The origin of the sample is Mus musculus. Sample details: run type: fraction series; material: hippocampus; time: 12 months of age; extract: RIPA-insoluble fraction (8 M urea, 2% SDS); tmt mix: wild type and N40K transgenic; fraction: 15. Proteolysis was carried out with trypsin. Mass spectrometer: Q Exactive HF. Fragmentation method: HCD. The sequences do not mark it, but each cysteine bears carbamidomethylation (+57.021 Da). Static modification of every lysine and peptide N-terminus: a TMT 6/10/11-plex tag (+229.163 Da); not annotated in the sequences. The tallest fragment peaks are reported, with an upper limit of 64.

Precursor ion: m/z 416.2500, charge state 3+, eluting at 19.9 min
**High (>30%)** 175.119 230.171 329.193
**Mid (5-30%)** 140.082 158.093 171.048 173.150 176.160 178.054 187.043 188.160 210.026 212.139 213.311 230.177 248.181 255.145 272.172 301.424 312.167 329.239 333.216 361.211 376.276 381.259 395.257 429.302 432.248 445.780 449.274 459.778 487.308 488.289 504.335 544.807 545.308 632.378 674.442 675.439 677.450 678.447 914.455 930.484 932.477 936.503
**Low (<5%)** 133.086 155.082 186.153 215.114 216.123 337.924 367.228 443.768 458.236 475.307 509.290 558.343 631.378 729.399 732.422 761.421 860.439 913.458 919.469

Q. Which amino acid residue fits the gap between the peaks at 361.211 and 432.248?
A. A residue mass of 71.037, that of alanine (A), matches the observed gap of 71.037.

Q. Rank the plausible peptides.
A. MAKEGPR
Confidence: almost certain
Alternative assignments: none

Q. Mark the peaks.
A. y1 (175.119); y2 (272.172); y3 (329.193); y4 (458.236); y6^2 (443.768); b1 (361.211); b2 (432.248); b3^2 (395.257); b4^2 (459.778); b5^2 (488.289); y1-17 (158.093); y2-17 (255.145); y3-17 (312.167); a1 (333.216); AKE internal (558.343); cleaved tag (230.171)